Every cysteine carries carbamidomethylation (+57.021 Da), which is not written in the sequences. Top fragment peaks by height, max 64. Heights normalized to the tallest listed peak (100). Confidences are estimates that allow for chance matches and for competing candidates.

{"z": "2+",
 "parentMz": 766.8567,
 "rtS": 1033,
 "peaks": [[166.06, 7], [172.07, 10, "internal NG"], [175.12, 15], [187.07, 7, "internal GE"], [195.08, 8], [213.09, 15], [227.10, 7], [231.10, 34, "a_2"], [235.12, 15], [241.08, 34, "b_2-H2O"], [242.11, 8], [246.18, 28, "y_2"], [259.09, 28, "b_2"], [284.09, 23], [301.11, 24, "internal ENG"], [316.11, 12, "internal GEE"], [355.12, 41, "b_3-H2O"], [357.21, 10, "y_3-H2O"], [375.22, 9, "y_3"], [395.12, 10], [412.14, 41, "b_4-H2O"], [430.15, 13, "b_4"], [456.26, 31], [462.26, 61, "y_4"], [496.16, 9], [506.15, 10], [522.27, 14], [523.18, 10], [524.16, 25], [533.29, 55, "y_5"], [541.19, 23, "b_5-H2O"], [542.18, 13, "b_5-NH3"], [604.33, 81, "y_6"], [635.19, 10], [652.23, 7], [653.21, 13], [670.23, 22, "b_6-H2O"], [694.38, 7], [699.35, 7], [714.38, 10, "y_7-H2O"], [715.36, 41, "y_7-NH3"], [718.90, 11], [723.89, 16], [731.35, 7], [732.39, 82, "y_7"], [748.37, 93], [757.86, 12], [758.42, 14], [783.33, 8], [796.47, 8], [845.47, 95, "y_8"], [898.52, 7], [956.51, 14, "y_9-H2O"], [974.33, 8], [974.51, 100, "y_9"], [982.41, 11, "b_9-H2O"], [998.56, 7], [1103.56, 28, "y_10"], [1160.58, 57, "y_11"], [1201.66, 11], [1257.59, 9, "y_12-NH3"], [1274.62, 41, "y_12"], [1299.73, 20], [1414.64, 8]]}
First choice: EENGEELQAASEVK
Conf.: firm
Mods: none | Calculated monoisotopic mass: 1531.7002 Da | Precursor error: -0.9 ppm | Matched intensity: 68% | Bonds covered: 11 of 13 | Source protein: Nucleolar protein 56-like (LOC107763939, A0AC58TBR4) | Stretches of unproven order: V13-K14

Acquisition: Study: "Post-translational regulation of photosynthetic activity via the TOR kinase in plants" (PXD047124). Organism of origin: Nicotiana benthamiana. The proteins had been digested by trypsin. The mass spectrometer used was Q Exactive, with HCD as the fragmentation method.